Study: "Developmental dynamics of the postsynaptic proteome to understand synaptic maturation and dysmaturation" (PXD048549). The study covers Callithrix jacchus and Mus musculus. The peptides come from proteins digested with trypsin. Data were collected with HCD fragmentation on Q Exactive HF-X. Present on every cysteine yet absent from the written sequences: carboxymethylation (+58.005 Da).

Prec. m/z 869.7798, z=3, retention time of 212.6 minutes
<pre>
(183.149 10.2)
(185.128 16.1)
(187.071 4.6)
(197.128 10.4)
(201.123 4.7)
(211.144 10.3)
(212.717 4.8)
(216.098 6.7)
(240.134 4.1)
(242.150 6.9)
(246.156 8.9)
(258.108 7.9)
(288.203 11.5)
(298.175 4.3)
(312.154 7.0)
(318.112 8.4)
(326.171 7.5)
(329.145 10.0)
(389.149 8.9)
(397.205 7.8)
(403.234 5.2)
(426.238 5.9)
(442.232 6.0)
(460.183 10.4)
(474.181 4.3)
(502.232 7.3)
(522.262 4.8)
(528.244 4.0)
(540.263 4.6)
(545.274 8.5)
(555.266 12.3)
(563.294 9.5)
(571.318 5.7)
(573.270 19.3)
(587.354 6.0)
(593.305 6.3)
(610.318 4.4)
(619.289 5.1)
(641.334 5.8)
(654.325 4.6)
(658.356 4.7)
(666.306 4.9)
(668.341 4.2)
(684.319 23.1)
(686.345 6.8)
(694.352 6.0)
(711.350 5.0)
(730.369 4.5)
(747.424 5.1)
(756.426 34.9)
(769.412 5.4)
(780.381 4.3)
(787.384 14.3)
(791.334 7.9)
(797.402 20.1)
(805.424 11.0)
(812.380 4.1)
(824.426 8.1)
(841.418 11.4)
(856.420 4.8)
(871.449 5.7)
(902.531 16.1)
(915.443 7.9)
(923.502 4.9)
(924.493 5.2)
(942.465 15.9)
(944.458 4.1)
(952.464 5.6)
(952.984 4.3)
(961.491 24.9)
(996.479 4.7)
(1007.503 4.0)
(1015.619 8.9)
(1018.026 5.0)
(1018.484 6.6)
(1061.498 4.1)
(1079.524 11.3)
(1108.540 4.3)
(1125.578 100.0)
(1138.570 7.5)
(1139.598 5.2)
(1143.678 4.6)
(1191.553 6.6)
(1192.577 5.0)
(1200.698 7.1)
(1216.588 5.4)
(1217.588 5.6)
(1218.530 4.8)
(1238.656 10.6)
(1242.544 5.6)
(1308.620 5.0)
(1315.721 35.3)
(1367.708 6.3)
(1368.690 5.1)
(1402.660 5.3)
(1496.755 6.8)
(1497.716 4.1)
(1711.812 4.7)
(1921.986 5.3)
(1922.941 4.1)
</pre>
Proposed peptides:
  IAAGEMIPLSQEEIPLQGHAFEAR (0.99)
Mods: none
Calculated mass: 2606.3163 Da
Share of listed intensity explained: 43%
Bonds covered: 15 of 23
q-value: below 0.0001
Organism: Callithrix jacchus
Neutral mass: 2606.318 Da
Residues whose order the peaks leave open: I1-A2, A3-E5, P8-L9, S10-Q11, P15-L16, F21-E22, A23-R24
Peak identities: y10 = 1125.578; y17^2 = 961.491; internal-PLSQEE = 684.319; b6 = 573.270; b2 = 185.128; y7 = 787.384; b6-H2O = 555.266; y11 = 1238.656; internal-AAGE = 329.145; y10^2 = 563.294; internal-AGEM = 389.149; y2 = 246.156; a6 = 545.274; internal-GEM = 318.112; internal-AGE = 258.108; y8 = 915.443; y13 = 1496.755; b7 = 686.345; y12 = 1367.708; y5 = 593.305; b5 = 442.232; y17 = 1921.986; y18^2 = 1018.026; y4 = 522.262; y15^2 = 856.420; a7 = 658.356; y15 = 1711.812; y6 = 730.369; y17-NH3^2 = 952.984; internal-SQEE = 474.181; y10-NH3 = 1108.540; internal-PLS = 298.175; b7-H2O = 668.341